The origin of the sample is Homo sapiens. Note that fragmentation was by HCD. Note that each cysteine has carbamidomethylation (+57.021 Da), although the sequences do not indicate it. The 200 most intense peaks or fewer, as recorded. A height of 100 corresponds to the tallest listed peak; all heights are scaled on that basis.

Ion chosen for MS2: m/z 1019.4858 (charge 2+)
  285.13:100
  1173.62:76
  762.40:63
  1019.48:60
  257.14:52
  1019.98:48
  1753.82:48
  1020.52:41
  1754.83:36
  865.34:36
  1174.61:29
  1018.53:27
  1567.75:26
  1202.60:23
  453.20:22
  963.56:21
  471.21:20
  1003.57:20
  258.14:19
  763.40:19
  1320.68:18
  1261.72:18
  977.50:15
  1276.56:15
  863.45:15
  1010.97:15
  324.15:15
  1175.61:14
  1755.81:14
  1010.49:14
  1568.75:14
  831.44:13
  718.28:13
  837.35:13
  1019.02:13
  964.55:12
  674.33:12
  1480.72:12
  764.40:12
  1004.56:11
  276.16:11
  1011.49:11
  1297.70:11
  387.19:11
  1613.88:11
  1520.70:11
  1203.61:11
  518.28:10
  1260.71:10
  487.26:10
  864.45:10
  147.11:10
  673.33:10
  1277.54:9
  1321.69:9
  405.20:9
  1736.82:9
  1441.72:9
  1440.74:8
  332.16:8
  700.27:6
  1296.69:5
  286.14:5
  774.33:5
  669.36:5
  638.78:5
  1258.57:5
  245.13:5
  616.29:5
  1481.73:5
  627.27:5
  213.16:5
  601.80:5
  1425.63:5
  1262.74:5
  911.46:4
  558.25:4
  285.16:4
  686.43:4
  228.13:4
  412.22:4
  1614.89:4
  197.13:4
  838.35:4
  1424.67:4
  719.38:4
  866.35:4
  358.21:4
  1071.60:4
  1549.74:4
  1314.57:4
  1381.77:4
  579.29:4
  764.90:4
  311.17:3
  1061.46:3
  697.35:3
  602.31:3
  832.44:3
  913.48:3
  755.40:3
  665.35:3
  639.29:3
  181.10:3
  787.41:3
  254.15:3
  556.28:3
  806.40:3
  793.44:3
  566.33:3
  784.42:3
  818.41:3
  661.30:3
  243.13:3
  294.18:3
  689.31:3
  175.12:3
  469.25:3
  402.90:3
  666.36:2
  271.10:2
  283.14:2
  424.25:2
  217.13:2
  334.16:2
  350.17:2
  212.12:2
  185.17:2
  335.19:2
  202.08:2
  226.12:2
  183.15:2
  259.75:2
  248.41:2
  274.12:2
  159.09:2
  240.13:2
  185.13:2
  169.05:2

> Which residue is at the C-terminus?
Lysine (K)

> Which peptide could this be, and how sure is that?
- HFWSCFPVNTPFLEEK, 90%

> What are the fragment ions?
147.11 is y1; 276.16 is y2; 405.20 is y3; 518.28 is y4; 665.35 is y5; 762.40 is y6; 863.45 is y7; 977.50 is y8; 1173.62 is y10; 1320.68 is y11; 1480.72 is y12; 1567.75 is y13; 1753.82 is y14; 285.13 is b2; 471.21 is b3; 558.25 is b4; 718.28 is b5; 865.34 is b6; 1061.46 is b8; 1276.56 is b10; 638.78 is b10(2+); 258.14 is y2-18; 387.19 is y3-18; 1549.74 is y13-18; 453.20 is b3-18; 700.27 is b5-18; 257.14 is a2; 837.35 is a6; 1010.49 is parent-18(2+); 1010.97 is parent-17(2+); 1019.48 is parent(2+); 197.13 is internal-PV; 217.13 is internal-FP-28; 243.13 is internal-LE; 245.13 is internal-FP; 274.12 is internal-WS; 311.17 is internal-PVN; 334.16 is internal-FW; 358.21 is internal-PFL; 412.22 is internal-PVNT; 487.26 is internal-PFLE; 616.29 is internal-PFLEE; 159.09 is imm W; 286.14 is b2+i; 639.29 is b10(2+)+i; 838.35 is a6+i; 864.45 is y7+i; 1019.98 is parent(2+)+i; 1174.61 is y10+i; 1321.69 is y11+i; 1481.73 is y12+i; 1568.75 is y13+i; 1754.83 is y14+i

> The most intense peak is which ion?
m/z 285.13 is identified as b2, representing the first 2 residues (HF), charge 1+.

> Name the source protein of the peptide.
General transcription factor IIH subunit 1 (GTF2H1, P32780), residues 474 to 489.

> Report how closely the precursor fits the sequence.
Error +5.7 ppm vs. calculated m/z 1019.4800.